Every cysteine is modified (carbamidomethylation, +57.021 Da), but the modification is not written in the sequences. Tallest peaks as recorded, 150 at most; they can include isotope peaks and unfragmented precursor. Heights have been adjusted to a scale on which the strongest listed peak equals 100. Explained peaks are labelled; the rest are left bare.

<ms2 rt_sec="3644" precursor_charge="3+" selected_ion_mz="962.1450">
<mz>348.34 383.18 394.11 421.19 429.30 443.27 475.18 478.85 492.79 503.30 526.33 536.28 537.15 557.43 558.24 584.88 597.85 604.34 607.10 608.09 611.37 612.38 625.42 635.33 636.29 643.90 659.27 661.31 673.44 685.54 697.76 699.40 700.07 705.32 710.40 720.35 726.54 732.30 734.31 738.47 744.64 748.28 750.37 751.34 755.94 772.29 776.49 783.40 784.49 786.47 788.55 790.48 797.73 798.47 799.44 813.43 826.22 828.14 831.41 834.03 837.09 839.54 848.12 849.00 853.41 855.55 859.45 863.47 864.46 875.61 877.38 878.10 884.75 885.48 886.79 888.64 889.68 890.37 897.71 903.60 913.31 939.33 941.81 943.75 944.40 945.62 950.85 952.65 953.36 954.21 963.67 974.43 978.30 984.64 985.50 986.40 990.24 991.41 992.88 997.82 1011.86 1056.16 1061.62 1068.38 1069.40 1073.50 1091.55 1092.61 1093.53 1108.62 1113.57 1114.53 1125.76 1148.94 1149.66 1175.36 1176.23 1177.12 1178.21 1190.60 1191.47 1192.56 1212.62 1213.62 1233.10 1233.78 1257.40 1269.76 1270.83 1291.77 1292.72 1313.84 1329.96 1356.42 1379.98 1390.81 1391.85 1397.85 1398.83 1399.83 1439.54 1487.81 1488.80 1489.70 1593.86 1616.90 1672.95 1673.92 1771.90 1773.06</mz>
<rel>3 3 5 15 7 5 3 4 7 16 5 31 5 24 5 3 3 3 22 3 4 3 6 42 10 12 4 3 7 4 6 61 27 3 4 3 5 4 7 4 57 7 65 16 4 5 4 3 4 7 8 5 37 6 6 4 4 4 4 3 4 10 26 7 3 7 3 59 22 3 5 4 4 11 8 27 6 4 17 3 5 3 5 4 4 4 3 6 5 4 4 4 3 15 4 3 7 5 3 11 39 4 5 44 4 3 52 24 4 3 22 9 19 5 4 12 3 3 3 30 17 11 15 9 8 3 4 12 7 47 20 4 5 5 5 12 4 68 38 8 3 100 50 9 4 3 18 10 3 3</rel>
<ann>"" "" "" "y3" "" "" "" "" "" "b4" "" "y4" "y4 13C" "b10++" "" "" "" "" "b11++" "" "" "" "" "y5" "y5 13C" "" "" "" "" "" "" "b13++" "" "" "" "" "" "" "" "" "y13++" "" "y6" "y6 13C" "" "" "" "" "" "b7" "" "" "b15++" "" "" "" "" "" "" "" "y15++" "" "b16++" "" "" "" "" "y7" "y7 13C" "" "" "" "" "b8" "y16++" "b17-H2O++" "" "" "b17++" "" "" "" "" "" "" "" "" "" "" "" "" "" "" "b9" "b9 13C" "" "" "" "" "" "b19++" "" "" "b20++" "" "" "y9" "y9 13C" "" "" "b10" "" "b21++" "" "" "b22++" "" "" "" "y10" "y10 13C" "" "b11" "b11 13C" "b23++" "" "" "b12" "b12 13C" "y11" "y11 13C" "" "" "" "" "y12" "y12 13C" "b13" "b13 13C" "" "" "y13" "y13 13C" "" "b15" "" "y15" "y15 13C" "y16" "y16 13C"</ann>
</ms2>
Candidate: HIDHPGEVVEVGQPVTVEVLDVDMDR
Confidence in the match: 0.99
Mods: none | Theoretical neutral mass: 2883.4073 Da | Mass error: +2.0 ppm | Share of listed intensity explained: 72% | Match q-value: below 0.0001 | Protein's organism: Cutibacterium granulosum | Neutral mass: 2883.413 Da | Order not shown by the fragments: H1-H4, P5-E7, E18-V19, M24-R26

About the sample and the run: Species: Cutibacterium granulosum DSM 20700. The enzyme used for digestion was trypsin. Measured on Orbitrap Fusion Lumos (CID). Fragment tolerance: 0.5 m/z.